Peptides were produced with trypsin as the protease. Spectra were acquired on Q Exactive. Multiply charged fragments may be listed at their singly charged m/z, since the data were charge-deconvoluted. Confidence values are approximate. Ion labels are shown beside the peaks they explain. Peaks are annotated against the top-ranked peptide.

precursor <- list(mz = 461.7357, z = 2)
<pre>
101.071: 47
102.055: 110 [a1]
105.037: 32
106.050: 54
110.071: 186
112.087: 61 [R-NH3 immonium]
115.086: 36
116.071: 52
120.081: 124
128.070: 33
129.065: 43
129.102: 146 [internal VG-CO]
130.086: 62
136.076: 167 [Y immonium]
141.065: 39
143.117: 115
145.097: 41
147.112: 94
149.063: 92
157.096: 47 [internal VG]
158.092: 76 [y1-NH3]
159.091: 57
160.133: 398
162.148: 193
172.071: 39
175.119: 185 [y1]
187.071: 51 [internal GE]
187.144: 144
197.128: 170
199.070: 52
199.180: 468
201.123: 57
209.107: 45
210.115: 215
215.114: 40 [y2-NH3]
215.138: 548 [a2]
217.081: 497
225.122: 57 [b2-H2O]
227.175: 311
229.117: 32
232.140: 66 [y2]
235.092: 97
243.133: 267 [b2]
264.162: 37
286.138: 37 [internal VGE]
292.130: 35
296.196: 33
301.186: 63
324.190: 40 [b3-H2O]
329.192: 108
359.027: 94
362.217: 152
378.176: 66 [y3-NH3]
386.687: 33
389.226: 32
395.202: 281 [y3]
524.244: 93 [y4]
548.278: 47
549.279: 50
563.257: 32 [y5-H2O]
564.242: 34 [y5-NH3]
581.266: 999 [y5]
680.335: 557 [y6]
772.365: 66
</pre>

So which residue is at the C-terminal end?
Arginine, R.

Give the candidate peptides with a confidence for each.
ELVGEYGR [almost certain, 99%]

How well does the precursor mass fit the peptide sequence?
+1.4 ppm, based on a calculated m/z of 461.7351.

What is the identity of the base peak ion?
At m/z 581.266 the ion is y5, which denotes the last 5 residues (GEYGR), charge 1+.

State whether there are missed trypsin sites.
Zero.